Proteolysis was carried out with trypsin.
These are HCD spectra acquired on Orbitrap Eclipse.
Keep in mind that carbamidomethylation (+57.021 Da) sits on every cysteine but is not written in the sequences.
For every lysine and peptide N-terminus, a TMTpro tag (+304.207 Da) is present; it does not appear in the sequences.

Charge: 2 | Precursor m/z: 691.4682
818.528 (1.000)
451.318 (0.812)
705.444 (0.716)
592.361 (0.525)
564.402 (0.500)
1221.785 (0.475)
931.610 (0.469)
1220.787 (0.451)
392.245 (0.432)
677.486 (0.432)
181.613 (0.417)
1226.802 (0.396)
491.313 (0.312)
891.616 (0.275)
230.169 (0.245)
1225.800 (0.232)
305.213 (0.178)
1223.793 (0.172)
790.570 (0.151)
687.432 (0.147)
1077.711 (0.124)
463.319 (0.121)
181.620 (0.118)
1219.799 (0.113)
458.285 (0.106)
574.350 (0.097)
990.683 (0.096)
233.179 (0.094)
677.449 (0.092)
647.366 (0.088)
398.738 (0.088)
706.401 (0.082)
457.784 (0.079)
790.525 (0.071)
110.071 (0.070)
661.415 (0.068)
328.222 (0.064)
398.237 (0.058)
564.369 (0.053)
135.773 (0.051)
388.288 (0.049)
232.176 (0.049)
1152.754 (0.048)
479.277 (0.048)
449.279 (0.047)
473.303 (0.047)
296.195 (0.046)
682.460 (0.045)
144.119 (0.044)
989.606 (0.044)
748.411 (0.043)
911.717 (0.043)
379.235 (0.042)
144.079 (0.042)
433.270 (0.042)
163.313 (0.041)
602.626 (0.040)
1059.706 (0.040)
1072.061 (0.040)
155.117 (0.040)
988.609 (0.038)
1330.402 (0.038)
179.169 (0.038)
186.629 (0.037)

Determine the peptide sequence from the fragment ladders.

The precursor ion at m/z 691.4682 carries charge 2+, so its neutral mass is 1380.922 Da.

y series, C-terminal residue first, counted from water plus a proton (19.018):
y1 451.318: +432.300 = K(+304.21)
y2 564.402: +113.084 = L/I
y3 677.486: +113.084 = L/I
y4 790.570: +113.084 = L/I
y5 891.616: +101.046 = T
y6 990.683: +99.067 = V
The gap from the last y ion to the whole peptide (MH+) is 391.25, which corresponds to S with the terminal +304.21

The b series goes from the N-terminus, and its starting value is a proton (1.007):
b1 392.245: +391.238 = S with the terminal +304.21
b2 491.313: +99.068 = V
b3 592.361: +101.048 = T
b4 705.444: +113.083 = L/I
b5 818.528: +113.084 = L/I
b6 931.610: +113.082 = L/I
Last b -> MH+ - H2O (whole peptide): 432.31 = K(+304.21)

Answer: the peptide is SVTLLIK, with calculated mass 1380.920 Da. The steps do not tell L from I, so the letters chosen there are not shown by the ladders.

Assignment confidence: high
Assignments:
451.318	y1
564.402	y2
677.486	y3
790.570	y4
891.616	y5
990.683	y6
392.245	b1
491.313	b2
592.361	b3
705.444	b4
818.528	b5
931.610	b6
473.303	b2-H2O
574.350	b3-H2O
687.432	b4-H2O
463.319	a2
564.369	a3
677.449	a4
682.460	precursor-H2O^2+
328.222	int TLL
305.213	whole tag